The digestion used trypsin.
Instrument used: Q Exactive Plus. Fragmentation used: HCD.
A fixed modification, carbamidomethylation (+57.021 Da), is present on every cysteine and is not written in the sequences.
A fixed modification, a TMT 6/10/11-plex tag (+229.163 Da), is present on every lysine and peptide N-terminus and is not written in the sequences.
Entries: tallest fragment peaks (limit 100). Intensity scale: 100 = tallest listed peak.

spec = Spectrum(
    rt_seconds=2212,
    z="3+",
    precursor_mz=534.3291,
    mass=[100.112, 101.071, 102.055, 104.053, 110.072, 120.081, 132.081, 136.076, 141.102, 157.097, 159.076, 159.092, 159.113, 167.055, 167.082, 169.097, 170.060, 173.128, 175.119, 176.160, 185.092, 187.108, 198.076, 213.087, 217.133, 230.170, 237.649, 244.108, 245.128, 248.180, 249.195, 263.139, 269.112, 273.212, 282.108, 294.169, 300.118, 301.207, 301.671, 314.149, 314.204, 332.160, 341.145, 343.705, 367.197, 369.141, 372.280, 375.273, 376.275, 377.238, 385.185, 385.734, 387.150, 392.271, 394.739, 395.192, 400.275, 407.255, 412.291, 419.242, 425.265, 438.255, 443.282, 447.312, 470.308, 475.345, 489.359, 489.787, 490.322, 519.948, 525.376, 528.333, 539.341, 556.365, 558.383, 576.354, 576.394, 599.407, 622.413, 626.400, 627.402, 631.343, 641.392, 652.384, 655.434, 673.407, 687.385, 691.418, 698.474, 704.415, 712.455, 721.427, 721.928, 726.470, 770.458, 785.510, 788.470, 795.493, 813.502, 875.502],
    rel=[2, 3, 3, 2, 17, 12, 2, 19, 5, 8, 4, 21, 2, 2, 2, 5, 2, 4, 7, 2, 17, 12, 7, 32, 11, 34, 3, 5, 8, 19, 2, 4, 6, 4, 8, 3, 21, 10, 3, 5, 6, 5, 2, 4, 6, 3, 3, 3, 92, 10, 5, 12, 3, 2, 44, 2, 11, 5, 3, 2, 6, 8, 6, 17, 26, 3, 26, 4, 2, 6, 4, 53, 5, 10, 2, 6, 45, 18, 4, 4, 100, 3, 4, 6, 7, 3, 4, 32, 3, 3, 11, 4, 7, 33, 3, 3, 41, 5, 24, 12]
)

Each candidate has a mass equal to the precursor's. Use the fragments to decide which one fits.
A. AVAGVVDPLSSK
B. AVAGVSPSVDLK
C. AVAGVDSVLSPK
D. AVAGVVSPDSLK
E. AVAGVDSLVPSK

D; AVAGVVSPDSLK. Matched fragment ions of the b and y series: 8 for A, 6 for B, 5 for C, 14 for D and 5 for E.

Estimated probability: 99%
Peak identities: 157.097 is int GV, 159.113 is int VS-CO, 167.082 is int SP-H2O, 169.097 is int VS-H2O, 185.092 is int SP, 187.108 is int VS, 213.087 is int PD, 230.170 is intact tag, 273.212 is a1, 282.108 is int SPD-H2O, 300.118 is int SPD, 301.207 is b1, 372.280 is a2, 376.275 is y1, 385.734 is y5-H2O^2, 387.150 is int SPDS, 394.739 is y5^2, 400.275 is b2, 438.255 is y6^2, 489.359 is y2, 528.333 is b4, 558.383 is y3-H2O, 576.394 is y3, 599.407 is a5, 627.402 is b5, 673.407 is y4-H2O, 691.418 is y4, 698.474 is a6, 726.470 is b6, 770.458 is y5-H2O, 785.510 is a7, 788.470 is y5, 795.493 is b7-H2O, 813.502 is b7, 875.502 is y6